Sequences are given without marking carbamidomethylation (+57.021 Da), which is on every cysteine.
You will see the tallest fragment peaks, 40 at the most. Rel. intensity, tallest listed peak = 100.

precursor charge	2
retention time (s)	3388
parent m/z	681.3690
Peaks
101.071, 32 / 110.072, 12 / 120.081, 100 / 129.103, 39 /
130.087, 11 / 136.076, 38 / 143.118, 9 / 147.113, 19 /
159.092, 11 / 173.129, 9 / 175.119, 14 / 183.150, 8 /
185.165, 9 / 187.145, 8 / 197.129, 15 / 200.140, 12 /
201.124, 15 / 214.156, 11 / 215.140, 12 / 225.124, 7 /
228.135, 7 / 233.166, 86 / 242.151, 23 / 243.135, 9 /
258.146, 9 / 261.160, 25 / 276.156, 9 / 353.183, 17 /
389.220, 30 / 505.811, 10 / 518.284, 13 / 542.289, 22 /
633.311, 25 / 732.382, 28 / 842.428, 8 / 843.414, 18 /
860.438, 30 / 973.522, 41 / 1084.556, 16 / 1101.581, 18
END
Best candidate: FLQLQVDELEK
Certainty: 0.99
Calculated mass: 1360.7238 Da
Error: -0.3 ppm
Explained intensity: 79%
Bond coverage: 8 of 10
Neutral mass: 1360.723 Da
Order not fixed by the main ion series: F1-L2, E8-L9
Peaks accounted for: Q immonium 101.071, F immonium 120.081, y1-H2O 129.103, y1-NH3 130.087, y1 147.113, int QV-CO 200.140, int LQ-CO 214.156, int EL-CO 215.140, int EL-H2O 225.124, int QV 228.135, a2 233.166, int LQ 242.151, int EL 243.135, y2-H2O 258.146, b2 261.160, y2 276.156, b3 389.220, y4 518.284, y9-H2O^2+ 542.289, y5 633.311, y6 732.382, y7-H2O 842.428, y7-NH3 843.414, y7 860.438, y8 973.522, y9-NH3 1084.556, y9 1101.581

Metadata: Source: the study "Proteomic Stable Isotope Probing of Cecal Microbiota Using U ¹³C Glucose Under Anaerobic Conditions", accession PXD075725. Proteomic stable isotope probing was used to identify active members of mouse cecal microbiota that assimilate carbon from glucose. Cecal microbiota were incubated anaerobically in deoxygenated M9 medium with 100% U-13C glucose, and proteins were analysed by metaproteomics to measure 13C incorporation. Sample conditions: organism: mouse cecal microbiota; treatment: 100% U-13C glucose labelling; medium: deoxygenated M9 medium with 0.3 g/L sodium thioglycolate; setting: anaerobic incubation. The sample was digested using trypsin. The instrument was Orbitrap Fusion Lumos, and the fragmentation method was HCD.